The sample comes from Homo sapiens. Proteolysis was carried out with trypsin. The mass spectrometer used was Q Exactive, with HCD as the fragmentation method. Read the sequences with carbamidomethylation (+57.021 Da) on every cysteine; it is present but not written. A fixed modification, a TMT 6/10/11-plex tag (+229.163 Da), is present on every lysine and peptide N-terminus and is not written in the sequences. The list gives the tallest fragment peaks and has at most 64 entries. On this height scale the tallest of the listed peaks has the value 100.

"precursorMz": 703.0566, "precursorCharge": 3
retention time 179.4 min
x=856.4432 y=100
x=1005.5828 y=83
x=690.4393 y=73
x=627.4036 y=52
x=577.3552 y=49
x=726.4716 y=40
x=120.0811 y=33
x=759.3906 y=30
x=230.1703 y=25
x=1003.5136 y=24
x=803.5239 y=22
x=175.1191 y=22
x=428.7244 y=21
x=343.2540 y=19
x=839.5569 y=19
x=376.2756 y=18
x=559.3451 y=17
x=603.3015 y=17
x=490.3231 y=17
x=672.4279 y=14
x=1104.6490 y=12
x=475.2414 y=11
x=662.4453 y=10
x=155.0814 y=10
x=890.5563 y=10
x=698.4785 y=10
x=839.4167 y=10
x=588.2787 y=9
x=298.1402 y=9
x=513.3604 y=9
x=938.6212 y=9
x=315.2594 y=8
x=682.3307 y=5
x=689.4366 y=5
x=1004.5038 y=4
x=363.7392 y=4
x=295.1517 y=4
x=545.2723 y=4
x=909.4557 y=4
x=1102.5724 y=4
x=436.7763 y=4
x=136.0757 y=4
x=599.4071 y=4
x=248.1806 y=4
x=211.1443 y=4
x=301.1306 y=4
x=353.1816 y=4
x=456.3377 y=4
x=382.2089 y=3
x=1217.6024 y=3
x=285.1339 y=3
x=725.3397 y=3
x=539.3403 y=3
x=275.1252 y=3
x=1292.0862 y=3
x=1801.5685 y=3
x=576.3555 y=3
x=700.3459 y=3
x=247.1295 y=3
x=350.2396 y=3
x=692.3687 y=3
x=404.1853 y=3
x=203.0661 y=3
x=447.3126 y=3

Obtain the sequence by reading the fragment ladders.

The precursor at m/z 703.0566, charge 3+, has a neutral mass of 2106.148 Da.

y series (read from the C-terminus; start 19.018, water plus a proton):
y1 175.1191: +156.1013 = R
y3 475.2414: +300.1223 = tentatively H + Y, or N + W, order unknown
y4 603.3015: +128.0601 = Q
y ion 759.3906: +156.0891 = tentatively R, or G + V, order unknown
y ion 856.4432: +97.0526 = P
y ion 1003.5136: +147.0704 = F
y ion 1102.5724: +99.0588 = V
y ion 1217.6024: +115.0300 = D
Subtracting the last y ion from MH+: 889.55 = a gap, not read here

b series, N-terminal residue first, counted from a proton (1.007):
b1 343.2540: +342.2467 = L/I with the terminal +229.16
b2 490.3231: +147.0691 = F
b3 577.3552: +87.0321 = S
b4 690.4393: +113.0841 = L/I
b5 803.5239: +113.0846 = L/I
b6 890.5563: +87.0324 = S
b7 1005.5828: +115.0265 = D
b8 1104.6490: +99.0662 = V

Putting the steps together: LFSLLSDVFP<156.0891>Q<300.1223>R. This is not a full sequence. Mass does not tell L from I, so L stands for either.

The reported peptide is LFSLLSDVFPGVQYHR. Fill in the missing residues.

The gap of 156.0891 is GV, calculated 156.090.
The gap of 300.1223 is YH, calculated 300.122.
The whole peptide comes to 2106.147 Da, against 2106.148 measured.

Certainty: 99%
Fragment ions:
y1 +R 175.1191
y3 +YH 475.2414
y4 +Q 603.3015
y6 +GV 759.3906
y7 +P 856.4432
y7 2+ 428.7244
y8 +F 1003.5136
y9 +V 1102.5724
y10 +D 1217.6024
b1 +L 343.2540
b2 +F 490.3231
b3 +S 577.3552
b4 +L 690.4393
b5 +L 803.5239
b6 +S 890.5563
b7 +D 1005.5828
b8 +V 1104.6490
y2-NH3 295.1517
y7-NH3 839.4167
b3-H2O 559.3451
b4-H2O 672.4279
a1 315.2594
a4 662.4453
internal-PG 155.0814
internal-SD 203.0661
internal-YH 301.1306
internal-PGVQ 382.2089
internal-PGVQY 545.2723
internal-PGVQYH 682.3307
F immonium 120.0811
Y immonium 136.0757
whole tag 230.1703